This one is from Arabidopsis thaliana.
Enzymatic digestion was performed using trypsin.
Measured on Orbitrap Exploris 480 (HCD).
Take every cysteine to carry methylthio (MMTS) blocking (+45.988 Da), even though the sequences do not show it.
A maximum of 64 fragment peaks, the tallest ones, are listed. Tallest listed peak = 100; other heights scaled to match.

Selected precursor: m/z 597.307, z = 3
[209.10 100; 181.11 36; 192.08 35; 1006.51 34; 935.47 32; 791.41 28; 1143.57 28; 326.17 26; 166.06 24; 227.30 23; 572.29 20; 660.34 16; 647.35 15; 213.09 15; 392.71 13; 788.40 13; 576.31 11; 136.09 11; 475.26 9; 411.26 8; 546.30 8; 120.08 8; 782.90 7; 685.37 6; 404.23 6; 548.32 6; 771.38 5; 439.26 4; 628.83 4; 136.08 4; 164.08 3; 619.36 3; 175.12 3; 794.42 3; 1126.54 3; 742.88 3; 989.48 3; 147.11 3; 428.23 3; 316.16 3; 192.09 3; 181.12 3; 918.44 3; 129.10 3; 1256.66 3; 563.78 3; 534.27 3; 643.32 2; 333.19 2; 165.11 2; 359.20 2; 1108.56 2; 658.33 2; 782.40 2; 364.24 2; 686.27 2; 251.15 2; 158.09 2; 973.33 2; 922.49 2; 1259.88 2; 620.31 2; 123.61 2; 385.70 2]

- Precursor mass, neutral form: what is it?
  First m/z − 1.00728, then × 3: 1788.899 Da.

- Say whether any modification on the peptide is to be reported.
  No modifications to list.

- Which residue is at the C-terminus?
  Arginine (R)

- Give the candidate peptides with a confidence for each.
    AHPDLIHAFQNAAATGR [0.99]

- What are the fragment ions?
  120.08 -> imm(F) | 158.09 -> y(1)-NH3 | 175.12 -> y(1) | 181.11 -> a(2) | 209.10 -> b(2) | 213.09 -> internal PD | 251.15 -> internal IH | 316.16 -> y(3)-NH3 | 326.17 -> internal PDL | 333.19 -> y(3) | 364.24 -> internal LIH | 385.70 -> y(8)-H2O++ | 392.71 -> b(7)++ | 404.23 -> y(4) | 428.23 -> b(8)++ | 439.26 -> internal PDLI | 475.26 -> y(5) | 534.27 -> b(5) | 546.30 -> y(6) | 563.78 -> y(11)-NH3++ | 572.29 -> y(11)++ | 576.31 -> internal PDLIH | 619.36 -> a(6) | 620.31 -> y(12)-NH3++ | 628.83 -> y(12)++ | 643.32 -> y(7)-NH3 | 647.35 -> b(6) | 658.33 -> b(12)++ | 660.34 -> y(7) | 685.37 -> y(13)++ | 742.88 -> y(14)++ | 771.38 -> y(8)-NH3 | 782.40 -> y(15)-H2O++ | 782.90 -> y(15)-NH3++ | 788.40 -> y(8) | 791.41 -> y(15)++ | 918.44 -> y(9)-NH3 | 935.47 -> y(9) | 989.48 -> y(10)-NH3 | 1006.51 -> y(10) | 1126.54 -> y(11)-NH3 | 1143.57 -> y(11) | 1256.66 -> y(12)

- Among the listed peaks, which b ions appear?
  b2, b5, b6, b7, b8 and b12.

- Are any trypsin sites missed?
  The peptide contains none.

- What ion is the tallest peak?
  At m/z 209.10 the ion is b(2), which denotes the first 2 residues (AH), charge 1+.

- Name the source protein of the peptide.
  Clustered mitochondria protein (FMT, F4J5S1), residues 1275 to 1291; number of other genes with the same peptide: 5.